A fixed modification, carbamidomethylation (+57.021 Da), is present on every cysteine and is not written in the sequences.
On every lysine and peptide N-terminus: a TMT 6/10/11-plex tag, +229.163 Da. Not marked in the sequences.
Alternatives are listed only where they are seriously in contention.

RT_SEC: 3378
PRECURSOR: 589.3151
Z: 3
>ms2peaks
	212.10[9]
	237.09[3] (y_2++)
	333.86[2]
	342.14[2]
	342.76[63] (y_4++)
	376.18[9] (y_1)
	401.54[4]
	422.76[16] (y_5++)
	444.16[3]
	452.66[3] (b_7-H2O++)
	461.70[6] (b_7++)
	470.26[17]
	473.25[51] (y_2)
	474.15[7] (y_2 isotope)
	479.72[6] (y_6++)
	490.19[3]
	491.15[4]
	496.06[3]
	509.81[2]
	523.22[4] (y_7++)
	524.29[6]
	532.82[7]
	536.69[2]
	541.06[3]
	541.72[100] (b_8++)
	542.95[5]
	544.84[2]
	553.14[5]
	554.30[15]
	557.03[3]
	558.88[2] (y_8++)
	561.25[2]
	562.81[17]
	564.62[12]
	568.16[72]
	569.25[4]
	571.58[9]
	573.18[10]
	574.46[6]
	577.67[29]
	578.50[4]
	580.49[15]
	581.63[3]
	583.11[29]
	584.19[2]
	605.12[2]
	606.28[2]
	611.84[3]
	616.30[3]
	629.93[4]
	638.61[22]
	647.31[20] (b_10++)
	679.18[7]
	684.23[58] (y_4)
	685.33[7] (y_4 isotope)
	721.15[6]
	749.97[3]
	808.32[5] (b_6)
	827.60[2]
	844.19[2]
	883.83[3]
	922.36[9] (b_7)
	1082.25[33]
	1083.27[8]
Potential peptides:
#1 YLGSASNCPNPK	near certain, 99%
Modified residues: only the fixed ones
Molecular formula: C71[13C]8H126N18[15N]2O23S
Mass error: +0.0 ppm
From protein: Leucine-rich repeat-containing protein 58 (Lrrc58, Q3UGP9)
Protein positions: 284-295
Protein's organism: Mus musculus
Order not shown by the fragments: Y1-S4, P9-N10

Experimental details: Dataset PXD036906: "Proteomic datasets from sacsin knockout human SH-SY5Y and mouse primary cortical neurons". The sample comes from Mus musculus. Enzymatic digestion was performed using trypsin. MS/MS fragmentation: CID. Fragment masses are of low resolution, good to about 0.5 m/z.